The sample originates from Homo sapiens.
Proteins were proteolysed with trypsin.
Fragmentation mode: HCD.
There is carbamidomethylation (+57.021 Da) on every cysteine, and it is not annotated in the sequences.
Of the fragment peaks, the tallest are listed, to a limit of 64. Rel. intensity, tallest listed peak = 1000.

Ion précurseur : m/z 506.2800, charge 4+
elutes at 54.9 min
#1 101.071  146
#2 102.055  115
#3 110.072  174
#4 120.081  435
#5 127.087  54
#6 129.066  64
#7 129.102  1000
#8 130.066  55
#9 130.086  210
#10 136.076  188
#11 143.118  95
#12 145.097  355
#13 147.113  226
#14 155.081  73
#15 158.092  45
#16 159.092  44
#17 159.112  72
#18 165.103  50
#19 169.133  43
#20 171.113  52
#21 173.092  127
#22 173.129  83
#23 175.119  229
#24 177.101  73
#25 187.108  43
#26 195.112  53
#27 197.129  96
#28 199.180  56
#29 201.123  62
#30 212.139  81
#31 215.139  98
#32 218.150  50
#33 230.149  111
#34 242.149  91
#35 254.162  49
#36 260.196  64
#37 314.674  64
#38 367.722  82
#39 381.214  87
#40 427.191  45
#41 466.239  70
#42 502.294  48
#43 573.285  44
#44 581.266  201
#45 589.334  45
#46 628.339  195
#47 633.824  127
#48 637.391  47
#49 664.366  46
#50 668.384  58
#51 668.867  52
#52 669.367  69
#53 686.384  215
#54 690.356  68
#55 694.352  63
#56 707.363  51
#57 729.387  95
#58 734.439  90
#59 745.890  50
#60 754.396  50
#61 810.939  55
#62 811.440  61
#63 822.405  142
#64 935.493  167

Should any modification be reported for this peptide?
The answer is no.

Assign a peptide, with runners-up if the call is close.
TATKIQIPRPDDPSNQIK
Est. probability: 99%

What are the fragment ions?
129.102 y1-H2O, 145.097 a2, 147.113 y1, 686.384 y6, 130.086 y1-NH3, 581.266 internal PRPDD, 101.071 imm(Q), 633.824 y11++, 173.092 b2, 155.081 b2-H2O, 466.239 internal PRPD, 669.367 b12++ iso1, 690.356 y12++, 260.196 y2, 811.440 y14++ iso1, 810.939 y14++, 668.867 b12++, 754.396 y13++, 745.890 y13-NH3++, 502.294 y4, 427.191 internal PSNQ, 589.334 y5

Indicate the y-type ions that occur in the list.
y1, y2, y4, y5, y6, y11, y12, y13 and y14.